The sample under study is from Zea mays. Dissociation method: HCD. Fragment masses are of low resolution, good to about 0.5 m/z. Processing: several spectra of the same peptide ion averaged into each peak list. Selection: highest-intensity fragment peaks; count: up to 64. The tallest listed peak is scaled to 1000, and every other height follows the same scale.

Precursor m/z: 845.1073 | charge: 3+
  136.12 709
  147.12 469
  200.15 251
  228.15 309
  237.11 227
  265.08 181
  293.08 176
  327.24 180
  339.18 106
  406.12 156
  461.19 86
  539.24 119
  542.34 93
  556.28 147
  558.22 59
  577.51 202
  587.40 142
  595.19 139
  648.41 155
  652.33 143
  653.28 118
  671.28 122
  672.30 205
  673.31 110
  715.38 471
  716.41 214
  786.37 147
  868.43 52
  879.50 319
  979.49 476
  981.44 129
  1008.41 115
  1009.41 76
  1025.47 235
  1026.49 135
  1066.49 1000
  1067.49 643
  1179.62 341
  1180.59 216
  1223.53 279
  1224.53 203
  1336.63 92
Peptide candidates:
1) LETYYQNIESLLSTYENIIVK (90%)
PTMs: none
Chemical formula: C116H181N25O38
Protein match: Adenylate kinase, chloroplastic (ADK1, P43188)
Order not shown by the fragments: L1-Q6, N7-I8, E9-L11, T14-Y15, E16-N17, I18-V20
Peak labels: 147.12 -> y(1), 237.11 -> y(4)++, 715.38 -> y(6), 979.49 -> y(8), 1066.49 -> y(9), 1179.62 -> y(10), 868.43 -> y(15)++, 1025.47 -> b(8), 228.15 -> y(2)-H2O, 652.33 -> b(5)-H2O, 1008.41 -> b(8)-NH3, 1223.53 -> b(10)-H2O, 1336.63 -> b(11)-H2O, 136.12 -> immonium Y, 716.41 -> y(6) iso1, 1009.41 -> b(8)-NH3 iso1, 1026.49 -> b(8) iso1, 1067.49 -> y(9) iso1, 1180.59 -> y(10) iso1, 1224.53 -> b(10)-H2O iso1